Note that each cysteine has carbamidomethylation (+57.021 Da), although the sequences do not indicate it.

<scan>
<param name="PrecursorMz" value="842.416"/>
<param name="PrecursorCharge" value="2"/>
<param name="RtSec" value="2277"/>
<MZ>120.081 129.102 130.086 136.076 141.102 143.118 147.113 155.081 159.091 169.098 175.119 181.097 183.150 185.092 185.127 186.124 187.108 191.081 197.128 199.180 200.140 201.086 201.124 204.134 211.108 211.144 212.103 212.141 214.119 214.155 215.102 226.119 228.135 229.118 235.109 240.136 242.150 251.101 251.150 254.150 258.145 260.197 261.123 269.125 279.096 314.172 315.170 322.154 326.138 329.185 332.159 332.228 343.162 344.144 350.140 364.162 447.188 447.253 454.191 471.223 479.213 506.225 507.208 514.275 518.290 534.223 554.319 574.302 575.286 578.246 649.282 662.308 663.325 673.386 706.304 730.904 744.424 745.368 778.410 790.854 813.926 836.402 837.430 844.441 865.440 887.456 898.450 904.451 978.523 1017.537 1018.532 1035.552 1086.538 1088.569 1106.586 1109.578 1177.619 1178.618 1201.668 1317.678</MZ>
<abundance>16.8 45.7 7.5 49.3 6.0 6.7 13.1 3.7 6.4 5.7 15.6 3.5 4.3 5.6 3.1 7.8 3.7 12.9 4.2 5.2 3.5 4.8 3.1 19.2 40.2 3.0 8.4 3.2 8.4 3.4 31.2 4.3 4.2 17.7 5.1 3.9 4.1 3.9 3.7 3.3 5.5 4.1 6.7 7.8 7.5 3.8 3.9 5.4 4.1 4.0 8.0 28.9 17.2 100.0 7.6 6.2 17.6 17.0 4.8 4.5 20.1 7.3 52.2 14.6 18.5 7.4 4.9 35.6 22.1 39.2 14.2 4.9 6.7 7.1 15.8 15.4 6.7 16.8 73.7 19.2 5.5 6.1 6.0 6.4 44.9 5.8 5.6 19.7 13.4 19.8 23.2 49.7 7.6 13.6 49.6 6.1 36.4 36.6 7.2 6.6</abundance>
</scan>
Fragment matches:
129.102  y1-H2O
130.086  y1-NH3
136.076  immonium Y
147.113  y1
186.124  y2-H2O
187.108  y2-NH3
204.134  y2
212.103  b2-H2O
240.136  internal-GLS-H2O
242.150  internal-AGL
258.145  internal-GLS
332.159  internal-PYA
332.228  y3
447.188  internal-PYAD
447.253  y4
518.290  y5
578.246  b5
649.282  b6
706.304  b7
778.410  y7
865.440  y8
978.523  y9
1017.537  y10-H2O
1018.532  y10-NH3
1035.552  y10
1088.569  y11-H2O
1106.586  y11
1177.619  y12
1178.618  y12 iso1
Hits:
  (+43.01)-SVNYAAGLSPYADKGK (90%)
Protein: NAD-dependent protein deacylase sirtuin-6 (SIRT6, Q8N6T7) | Neutral mass: 1682.817 Da | Order not fixed by the main ion series: S1-Y4, P10-Y11

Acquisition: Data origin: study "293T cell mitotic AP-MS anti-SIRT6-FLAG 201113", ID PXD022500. This sample is of Homo sapiens origin. Experimental condition: strain: HEK293T; material: cells; treatment: paclitaxel (mitotic arrest); time: mitosis; medium: DMEM with 10% fetal bovine serum; extract: anti-FLAG immunoprecipitation, in-gel digest. Digest: trypsin. Data were collected with HCD fragmentation on Q Exactive HF.